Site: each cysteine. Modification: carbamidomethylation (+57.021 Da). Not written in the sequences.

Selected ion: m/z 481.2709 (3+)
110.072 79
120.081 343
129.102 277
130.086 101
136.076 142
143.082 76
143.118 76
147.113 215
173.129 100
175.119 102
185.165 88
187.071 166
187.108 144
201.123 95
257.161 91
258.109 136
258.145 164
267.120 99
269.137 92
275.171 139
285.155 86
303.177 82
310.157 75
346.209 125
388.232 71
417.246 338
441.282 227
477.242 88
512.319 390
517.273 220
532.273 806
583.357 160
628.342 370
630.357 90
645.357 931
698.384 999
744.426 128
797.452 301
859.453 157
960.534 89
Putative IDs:
1. KVAAAAADVLDAAQK (0.99)
Chemical formula: C62H108N18O21
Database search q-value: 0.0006
Neutral mass: 1440.791 Da
Order not fixed by the main ion series: K1-A5
Fragment matches: 147.113 -> y1, 275.171 -> y2, 346.209 -> y3, 417.246 -> y4, 532.273 -> y5, 645.357 -> y6, 744.426 -> y7, 859.453 -> y8, 441.282 -> b5, 512.319 -> b6, 583.357 -> b7, 698.384 -> b8, 797.452 -> b9, 129.102 -> y1-H2O, 130.086 -> y1-NH3, 257.161 -> y2-H2O, 258.145 -> y2-NH3, 143.082 -> internal AA, 187.071 -> internal AD, 258.109 -> internal AAD, 285.155 -> internal AAAA

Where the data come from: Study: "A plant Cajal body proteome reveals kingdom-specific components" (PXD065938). The sample under study is from Nicotiana benthamiana. Protease: trypsin. Processing: isotope clusters collapsed and converted to charge 1; other peaks left as measured.